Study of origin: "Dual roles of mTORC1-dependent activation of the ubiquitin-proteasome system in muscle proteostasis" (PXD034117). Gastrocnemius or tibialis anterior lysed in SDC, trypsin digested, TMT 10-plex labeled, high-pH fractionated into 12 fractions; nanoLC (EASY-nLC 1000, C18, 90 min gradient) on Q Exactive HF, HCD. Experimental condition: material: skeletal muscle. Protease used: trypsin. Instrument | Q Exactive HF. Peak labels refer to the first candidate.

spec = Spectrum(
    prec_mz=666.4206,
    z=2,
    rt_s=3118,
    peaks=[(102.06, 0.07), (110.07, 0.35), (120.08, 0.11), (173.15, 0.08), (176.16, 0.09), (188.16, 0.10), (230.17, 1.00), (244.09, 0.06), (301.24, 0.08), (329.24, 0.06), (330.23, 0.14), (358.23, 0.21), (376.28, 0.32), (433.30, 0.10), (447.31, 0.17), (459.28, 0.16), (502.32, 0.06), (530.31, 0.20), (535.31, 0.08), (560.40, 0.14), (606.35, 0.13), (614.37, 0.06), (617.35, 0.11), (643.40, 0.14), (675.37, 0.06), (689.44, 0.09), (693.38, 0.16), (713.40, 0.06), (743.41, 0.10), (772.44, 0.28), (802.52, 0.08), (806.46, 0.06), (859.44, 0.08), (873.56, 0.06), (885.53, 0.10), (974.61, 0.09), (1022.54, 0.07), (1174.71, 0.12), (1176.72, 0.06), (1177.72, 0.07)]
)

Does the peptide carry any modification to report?
Yes, record a TMT 6/10/11-plex tag on the N-terminus and a TMT 6/10/11-plex tag on K8.

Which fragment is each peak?
y1 at 376.28, y2 at 447.31, y3 at 560.40, y4 at 689.44, y5 at 802.52, y6 at 873.56, y7 at 974.61, b1 at 358.23, b2 at 459.28, b3 at 530.31, b4 at 643.40, b5 at 772.44, b6 at 885.53, a1 at 330.23, a3 at 502.32, imm. E at 102.06, tag ion at 230.17

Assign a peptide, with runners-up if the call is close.
[TMT6plex]-QTALELAK[TMT6plex]
Est. probability: 99%

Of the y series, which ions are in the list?
y1, y2, y3, y4, y5, y6 and y7.